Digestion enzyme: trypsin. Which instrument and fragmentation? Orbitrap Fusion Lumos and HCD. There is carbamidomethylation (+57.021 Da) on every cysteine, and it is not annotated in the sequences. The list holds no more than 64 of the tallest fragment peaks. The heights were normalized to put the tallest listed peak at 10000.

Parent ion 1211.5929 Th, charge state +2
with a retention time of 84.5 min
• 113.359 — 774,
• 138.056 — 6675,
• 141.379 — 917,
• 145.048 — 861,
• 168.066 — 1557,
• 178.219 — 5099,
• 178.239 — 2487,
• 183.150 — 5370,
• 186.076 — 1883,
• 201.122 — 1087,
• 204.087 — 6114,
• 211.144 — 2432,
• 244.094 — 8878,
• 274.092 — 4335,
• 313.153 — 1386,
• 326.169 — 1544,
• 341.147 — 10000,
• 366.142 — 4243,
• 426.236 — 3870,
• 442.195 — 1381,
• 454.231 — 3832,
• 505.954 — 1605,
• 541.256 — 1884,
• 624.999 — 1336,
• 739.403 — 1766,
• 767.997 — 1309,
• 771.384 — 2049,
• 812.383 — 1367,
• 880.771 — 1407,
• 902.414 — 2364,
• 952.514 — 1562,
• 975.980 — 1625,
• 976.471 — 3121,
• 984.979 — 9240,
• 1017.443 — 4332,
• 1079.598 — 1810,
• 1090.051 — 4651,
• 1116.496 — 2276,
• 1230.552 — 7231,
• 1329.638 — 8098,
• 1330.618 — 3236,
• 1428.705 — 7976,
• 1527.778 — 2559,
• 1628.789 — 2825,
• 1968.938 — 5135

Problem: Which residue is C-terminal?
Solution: R, that is, arginine.

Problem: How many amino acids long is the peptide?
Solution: A total of 21 residues.

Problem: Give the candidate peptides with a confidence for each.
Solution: DQPIPNETVVVNVDMFQYSAR
ID confidence: 0.99

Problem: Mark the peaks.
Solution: y6 at 771.384; y7 at 902.414; y8 at 1017.443; y9 at 1116.496; y10 at 1230.552; y11 at 1329.638; y12 at 1428.705; y13 at 1527.778; y14 at 1628.789; y17 at 1968.938; y17++ at 984.979; y19++ at 1090.051; b2 at 244.094; b3 at 341.147; b4 at 454.231; y17-H2O++ at 975.980; b9-H2O at 976.471; a3 at 313.153; a4 at 426.236; PI-CO internal at 183.150; TV internal at 201.122; PI internal at 211.144; PNET internal at 442.195

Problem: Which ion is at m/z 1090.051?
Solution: The ion observed at m/z 1090.051 is y19++. It represents the last 19 residues (PIPNETVVVNVDMFQYSAR), charge 2+.

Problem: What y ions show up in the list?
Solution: y6, y7, y8, y9, y10, y11, y12, y13, y14, y17 and y19.